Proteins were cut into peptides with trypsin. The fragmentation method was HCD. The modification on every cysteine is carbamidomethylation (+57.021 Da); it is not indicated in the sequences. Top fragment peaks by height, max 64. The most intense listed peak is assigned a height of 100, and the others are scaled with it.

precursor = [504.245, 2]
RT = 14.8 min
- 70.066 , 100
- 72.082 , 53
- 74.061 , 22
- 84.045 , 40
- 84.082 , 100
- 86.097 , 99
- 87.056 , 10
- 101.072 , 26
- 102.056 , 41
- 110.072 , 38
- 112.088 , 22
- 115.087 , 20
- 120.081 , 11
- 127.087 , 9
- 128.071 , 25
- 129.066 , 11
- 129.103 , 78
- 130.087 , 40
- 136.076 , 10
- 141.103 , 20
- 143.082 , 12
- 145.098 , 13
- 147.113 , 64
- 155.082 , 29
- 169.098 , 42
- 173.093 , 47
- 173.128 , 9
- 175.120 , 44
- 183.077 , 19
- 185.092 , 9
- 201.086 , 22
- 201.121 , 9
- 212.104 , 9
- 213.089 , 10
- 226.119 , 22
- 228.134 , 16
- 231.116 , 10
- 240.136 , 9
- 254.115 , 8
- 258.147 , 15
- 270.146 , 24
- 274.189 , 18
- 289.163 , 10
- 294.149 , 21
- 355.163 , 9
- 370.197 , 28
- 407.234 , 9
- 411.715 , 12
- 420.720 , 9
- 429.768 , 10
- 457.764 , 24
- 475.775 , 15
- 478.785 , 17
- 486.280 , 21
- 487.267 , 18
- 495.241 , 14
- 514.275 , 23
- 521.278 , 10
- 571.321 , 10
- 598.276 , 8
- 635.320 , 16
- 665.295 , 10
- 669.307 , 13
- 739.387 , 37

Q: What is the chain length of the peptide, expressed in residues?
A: 9 residues long.

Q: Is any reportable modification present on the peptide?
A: Yes. To report: oxidation on M8.

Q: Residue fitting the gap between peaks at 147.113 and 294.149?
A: Observed 147.036, residue mass 147.035, matched to methionine (M) with oxidation.

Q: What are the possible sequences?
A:
1) EAATNNLM[+15.9949]K 99%

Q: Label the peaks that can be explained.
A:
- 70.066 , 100 ?
- 72.082 , 53 ?
- 74.061 , 22 imm T
- 84.045 , 40 imm E-H2O
- 84.082 , 100 imm K-NH3
- 86.097 , 99 imm L/I
- 87.056 , 10 imm N
- 101.072 , 26 ?
- 102.056 , 41 a1
- 110.072 , 38 ?
- 112.088 , 22 ?
- 115.087 , 20 ?
- 120.081 , 11 ?
- 127.087 , 9 ?
- 128.071 , 25 ?
- 129.066 , 11 ?
- 129.103 , 78 y1-H2O
- 130.087 , 40 y1-NH3
- 136.076 , 10 ?
- 141.103 , 20 ?
- 143.082 , 12 ?
- 145.098 , 13 ?
- 147.113 , 64 y1
- 155.082 , 29 ?
- 169.098 , 42 ?
- 173.093 , 47 a2
- 173.128 , 9 ?
- 175.120 , 44 ?
- 183.077 , 19 b2-H2O
- 185.092 , 9 ?
- 201.086 , 22 b2
- 201.121 , 9 ?
- 212.104 , 9 ?
- 213.089 , 10 ?
- 226.119 , 22 ?
- 228.134 , 16 ?
- 231.116 , 10 ?
- 240.136 , 9 ?
- 254.115 , 8 b3-H2O
- 258.147 , 15 ?
- 270.146 , 24 ?
- 274.189 , 18 ?
- 289.163 , 10 ?
- 294.149 , 21 y2
- 355.163 , 9 b4-H2O
- 370.197 , 28 ?
- 407.234 , 9 y3
- 411.715 , 12 ?
- 420.720 , 9 ?
- 429.768 , 10 ?
- 457.764 , 24 ?
- 475.775 , 15 ?
- 478.785 , 17 ?
- 486.280 , 21 ?
- 487.267 , 18 ?
- 495.241 , 14 p-H2O 2+
- 514.275 , 23 ?
- 521.278 , 10 y4
- 571.321 , 10 y5-CH4SO
- 598.276 , 8 ?
- 635.320 , 16 y5
- 665.295 , 10 ?
- 669.307 , 13 ?
- 739.387 , 37 ?

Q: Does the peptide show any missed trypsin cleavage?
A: It has none.

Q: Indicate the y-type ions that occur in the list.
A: y1, y2, y3, y4 and y5.